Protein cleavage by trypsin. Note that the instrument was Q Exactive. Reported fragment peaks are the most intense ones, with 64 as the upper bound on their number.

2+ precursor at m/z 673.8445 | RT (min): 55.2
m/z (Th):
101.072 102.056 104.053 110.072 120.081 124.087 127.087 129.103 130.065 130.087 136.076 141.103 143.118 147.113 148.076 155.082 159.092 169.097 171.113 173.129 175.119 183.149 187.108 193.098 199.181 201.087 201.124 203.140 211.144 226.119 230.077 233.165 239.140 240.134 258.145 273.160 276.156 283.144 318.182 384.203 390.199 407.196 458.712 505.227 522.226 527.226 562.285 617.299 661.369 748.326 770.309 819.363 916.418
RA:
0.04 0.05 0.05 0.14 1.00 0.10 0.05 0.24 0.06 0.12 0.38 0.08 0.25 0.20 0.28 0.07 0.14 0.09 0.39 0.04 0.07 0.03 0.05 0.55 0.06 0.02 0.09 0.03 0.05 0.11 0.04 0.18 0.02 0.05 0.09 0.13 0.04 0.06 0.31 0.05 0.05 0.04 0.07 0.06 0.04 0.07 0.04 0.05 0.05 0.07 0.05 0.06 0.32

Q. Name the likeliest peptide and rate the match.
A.
1) AVFIPAGWDNEK	99%

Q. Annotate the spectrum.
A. y1 +K (147.11); y2 +E (276.16); y3 +N (390.20); y4 +D (505.23); y6 +GW (748.33); y7 +A (819.36); y8 +P (916.42); y8++ (458.71); b2 +AV (171.11); b3 +F (318.18); y1-H2O (129.10); y1-NH3 (130.09); y2-H2O (258.15); a2 (143.12); int. PA-CO (141.10); int. PA (169.10); int. IP-CO (183.15); int. IP (211.14); int. PAG (226.12); int. DN (230.08); int. PAGWD (527.23); imm E (102.06); imm F (120.08); imm W (159.09)

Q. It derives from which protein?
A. Dynein light intermediate chain (DYNC1LI2, A0A9L0RYK1), residues 307 to 318.

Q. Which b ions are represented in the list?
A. b2 and b3.

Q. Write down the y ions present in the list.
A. y1, y2, y3, y4, y6, y7 and y8.

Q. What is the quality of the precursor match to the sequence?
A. The computed m/z is 673.8406; the error is therefore +5.8 ppm.